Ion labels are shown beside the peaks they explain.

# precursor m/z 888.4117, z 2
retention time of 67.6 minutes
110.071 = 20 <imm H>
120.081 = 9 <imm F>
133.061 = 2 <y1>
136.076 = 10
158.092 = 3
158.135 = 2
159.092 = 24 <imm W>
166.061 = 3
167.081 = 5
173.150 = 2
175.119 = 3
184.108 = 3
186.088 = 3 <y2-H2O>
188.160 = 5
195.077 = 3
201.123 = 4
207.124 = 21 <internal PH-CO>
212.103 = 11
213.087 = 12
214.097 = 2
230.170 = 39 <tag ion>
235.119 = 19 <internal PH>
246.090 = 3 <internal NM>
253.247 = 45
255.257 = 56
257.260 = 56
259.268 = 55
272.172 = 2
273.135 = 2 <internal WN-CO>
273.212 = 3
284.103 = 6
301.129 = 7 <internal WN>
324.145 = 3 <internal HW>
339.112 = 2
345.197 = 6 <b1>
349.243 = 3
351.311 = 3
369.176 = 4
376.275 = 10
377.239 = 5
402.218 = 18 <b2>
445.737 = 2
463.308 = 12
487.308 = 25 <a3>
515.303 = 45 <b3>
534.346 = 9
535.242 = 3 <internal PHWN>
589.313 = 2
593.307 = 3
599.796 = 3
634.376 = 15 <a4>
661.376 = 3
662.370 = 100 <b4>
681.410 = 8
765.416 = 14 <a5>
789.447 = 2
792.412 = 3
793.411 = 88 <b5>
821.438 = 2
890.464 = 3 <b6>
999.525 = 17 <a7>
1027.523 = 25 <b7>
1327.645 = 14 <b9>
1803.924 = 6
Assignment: (tmt)-DGIFMPHWNMNAN, probability 0.99
Formula: C76[13C]4H115N20[15N]O21S2
Explained intensity: 58%
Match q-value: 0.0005
Source protein: Cupin type-1 domain-containing protein (KIW84_032049, A0A9D4XTC5)
Protein positions: 435-447
Protein's organism: Pisum sativum
Neutral mass: 1774.809 Da
Cleavage: one end was not made by the enzyme

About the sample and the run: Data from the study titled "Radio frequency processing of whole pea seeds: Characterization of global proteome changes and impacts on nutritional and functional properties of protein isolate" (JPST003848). Biological source: Lathyrus oleraceus subsp. oleraceus. Recorded for this sample: material: seed protein isolate. Protease for the digest: trypsin. Acquired on Q Exactive.